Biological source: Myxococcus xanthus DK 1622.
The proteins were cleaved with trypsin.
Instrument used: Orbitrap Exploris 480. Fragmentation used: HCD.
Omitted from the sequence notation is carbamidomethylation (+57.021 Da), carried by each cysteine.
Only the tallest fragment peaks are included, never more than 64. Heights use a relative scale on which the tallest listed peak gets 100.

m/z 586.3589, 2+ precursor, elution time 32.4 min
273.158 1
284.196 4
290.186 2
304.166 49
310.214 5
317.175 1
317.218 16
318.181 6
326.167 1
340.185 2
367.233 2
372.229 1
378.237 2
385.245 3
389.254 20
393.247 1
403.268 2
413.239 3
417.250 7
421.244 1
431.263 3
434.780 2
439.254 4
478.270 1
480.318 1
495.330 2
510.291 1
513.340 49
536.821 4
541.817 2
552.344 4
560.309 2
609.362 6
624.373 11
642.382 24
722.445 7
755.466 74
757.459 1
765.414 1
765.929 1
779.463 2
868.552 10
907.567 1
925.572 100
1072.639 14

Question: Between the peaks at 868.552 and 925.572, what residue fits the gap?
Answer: The two peaks differ by 57.020; this matches glycine (G), residue mass 57.021.

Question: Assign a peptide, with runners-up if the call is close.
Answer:
1. VFGIIEPVLGK | 99%

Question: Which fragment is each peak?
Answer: 925.572 [y9] | 755.466 [y7] | 304.166 [b3] | 513.340 [y5] | 642.382 [y6] | 389.254 [a4] | 317.218 [y3] | 1072.639 [y10] | 624.373 [y6-H2O] | 868.552 [y8] | 417.250 [b4] | 318.181 [internal FGI] | 310.214 [internal PVL] | 439.254 [internal IEPV] | 284.196 [internal GII] | 536.821 [y10²⁺] | 413.239 [internal GIIE] | 431.263 [internal FGII] | 434.780 [y8²⁺] | 378.237 [y7²⁺] | 340.185 [internal IEP] | 367.233 [internal PVLG] | 907.567 [y9-H2O]

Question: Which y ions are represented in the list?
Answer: y3, y5, y6, y7, y8, y9 and y10.

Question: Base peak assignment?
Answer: m/z 925.572 = y9; the last 9 residues (GIIEPVLGK), charge 1+.

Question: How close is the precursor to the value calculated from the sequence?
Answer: Calculation gives m/z 586.3579, hence an error of +1.7 ppm.

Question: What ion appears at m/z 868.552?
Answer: Peak at m/z 868.552, assigned y8: the last 8 residues (IIEPVLGK), charge 1+.